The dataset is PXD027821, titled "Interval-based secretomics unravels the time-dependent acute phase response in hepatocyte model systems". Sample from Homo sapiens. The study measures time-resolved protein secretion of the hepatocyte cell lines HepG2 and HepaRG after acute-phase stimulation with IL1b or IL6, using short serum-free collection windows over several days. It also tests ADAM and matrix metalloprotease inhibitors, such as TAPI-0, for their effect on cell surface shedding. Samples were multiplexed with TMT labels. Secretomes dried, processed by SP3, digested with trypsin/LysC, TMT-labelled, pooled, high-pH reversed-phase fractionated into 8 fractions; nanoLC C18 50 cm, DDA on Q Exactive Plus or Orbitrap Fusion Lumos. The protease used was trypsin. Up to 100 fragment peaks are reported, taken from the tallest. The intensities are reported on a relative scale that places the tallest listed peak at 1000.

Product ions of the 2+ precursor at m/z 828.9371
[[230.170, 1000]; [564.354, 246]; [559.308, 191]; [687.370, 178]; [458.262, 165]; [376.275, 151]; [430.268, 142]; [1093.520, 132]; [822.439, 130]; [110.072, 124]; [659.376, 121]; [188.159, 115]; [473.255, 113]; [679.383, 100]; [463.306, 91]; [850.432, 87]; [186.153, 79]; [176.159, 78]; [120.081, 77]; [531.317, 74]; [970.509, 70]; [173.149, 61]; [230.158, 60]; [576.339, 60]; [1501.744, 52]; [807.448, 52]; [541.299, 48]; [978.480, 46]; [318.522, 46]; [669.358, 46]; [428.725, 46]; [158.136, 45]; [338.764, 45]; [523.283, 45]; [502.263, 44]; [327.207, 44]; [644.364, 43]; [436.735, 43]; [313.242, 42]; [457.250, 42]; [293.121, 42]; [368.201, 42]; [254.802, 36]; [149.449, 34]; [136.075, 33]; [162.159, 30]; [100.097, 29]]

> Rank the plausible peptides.
1. [+229.1629]-PMTQYQDTSK[+229.1629] (confidence 0.99)

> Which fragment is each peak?
230.170	whole tag
564.354	y3
559.308	b3
687.370	b4
458.262	b2
376.275	y1
430.268	a2
1093.520	b7
822.439	a5
659.376	a4
679.383	y4
463.306	y2
850.432	b5
531.317	a3
970.509	y6
807.448	y5
541.299	b3-H2O
978.480	b6
669.358	b4-H2O
136.075	Y immonium

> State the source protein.
Survival of motor neuron-related-splicing factor 30 (SMNDC1, O75940), residues 220 to 229.